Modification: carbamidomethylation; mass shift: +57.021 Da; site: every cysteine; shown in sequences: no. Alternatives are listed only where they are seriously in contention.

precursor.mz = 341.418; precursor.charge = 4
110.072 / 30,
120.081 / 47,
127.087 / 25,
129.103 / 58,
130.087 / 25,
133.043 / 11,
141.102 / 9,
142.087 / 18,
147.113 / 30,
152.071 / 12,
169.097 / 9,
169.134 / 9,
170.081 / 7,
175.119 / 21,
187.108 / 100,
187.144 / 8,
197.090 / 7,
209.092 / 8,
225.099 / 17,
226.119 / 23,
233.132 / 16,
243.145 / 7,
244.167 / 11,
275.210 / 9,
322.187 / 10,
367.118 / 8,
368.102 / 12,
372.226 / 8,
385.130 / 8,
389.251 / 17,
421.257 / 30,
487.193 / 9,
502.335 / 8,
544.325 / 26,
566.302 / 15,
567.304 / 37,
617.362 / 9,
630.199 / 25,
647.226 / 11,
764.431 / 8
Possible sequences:
1) DVCSHFDLNKK - confident, 99%
Chemical formula: C58H91N17O19S; Share of listed intensity explained: 52%; Source protein: Nucleolar pre-ribosomal-associated protein 1 (URB1, O60287); Observed mass: 1361.643 Da; Residues whose order the peaks leave open: D1-H5
Labelled peaks: 110.072 is H immonium, 120.081 is F immonium, 129.103 is y1-H2O, 130.087 is y1-NH3, 133.043 is C(cam) immonium, 147.113 is y1, 187.108 is a2, 197.090 is b2-H2O, 275.210 is y2, 367.118 is int CSH-H2O, 372.226 is y3-NH3, 385.130 is int CSH, 389.251 is y3, 487.193 is int SHFD, 502.335 is y4, 617.362 is y5, 764.431 is y6

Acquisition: The sample material stems from Homo sapiens. Sample conditions: strain: HEK293T; material: cells; method: Q Exactive, data-dependent MS/MS. Digestion was done with trypsin. How were the ions fragmented? By HCD.